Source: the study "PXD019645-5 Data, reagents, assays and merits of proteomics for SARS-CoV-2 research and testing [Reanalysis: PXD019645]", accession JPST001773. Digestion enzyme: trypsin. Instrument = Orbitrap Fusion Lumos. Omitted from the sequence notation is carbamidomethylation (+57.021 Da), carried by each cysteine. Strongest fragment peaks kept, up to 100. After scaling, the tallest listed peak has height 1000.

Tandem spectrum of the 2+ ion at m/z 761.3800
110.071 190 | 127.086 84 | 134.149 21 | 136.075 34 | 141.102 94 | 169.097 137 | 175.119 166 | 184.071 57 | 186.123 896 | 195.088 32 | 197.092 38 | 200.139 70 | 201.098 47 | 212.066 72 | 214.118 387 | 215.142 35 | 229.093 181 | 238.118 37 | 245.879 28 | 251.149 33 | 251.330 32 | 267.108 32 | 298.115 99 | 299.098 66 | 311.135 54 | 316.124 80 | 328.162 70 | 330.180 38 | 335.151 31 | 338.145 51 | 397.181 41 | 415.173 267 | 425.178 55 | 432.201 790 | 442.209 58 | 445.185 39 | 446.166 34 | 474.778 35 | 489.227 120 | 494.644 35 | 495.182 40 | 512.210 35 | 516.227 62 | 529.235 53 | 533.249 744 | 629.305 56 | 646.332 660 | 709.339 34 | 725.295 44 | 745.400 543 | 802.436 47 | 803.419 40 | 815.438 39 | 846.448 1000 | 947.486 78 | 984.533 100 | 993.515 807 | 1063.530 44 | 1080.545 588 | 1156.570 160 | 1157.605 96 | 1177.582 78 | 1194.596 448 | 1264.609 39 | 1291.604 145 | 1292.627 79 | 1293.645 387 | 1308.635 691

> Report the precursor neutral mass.
Neutral mass: 1520.745 Da; formula: (m/z − 1.00728) × 2.

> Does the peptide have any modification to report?
No.

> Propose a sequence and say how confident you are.
NVNNSFTVITPCR (confident)

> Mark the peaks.
175.12,y1+ +R
335.15,y2+ +C
432.20,y3+ +P
533.25,y4+ +T
646.33,y5+ +I
745.40,y6+ +V
846.45,y7+ +T
993.52,y8+ +F
1080.55,y9+ +S
1194.60,y10+ +N
1308.64,y11+ +N
214.12,b2+ +NV
328.16,b3+ +N
442.21,b4+ +N
529.24,b5+ +S
415.17,y3-NH3+
516.23,y4-NH3+
629.31,y5-NH3+
1063.53,y9-NH3+
1291.60,y11-NH3+
197.09,b2-NH3+
311.14,b3-NH3+
425.18,b4-NH3+
512.21,b5-NH3+
186.12,a2+
201.10,internal NN-CO
229.09,internal NN
298.12,internal NNS-H2O
316.12,internal NNS

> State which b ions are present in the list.
b2, b3, b4 and b5.

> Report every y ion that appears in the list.
y1, y2, y3, y4, y5, y6, y7, y8, y9, y10 and y11.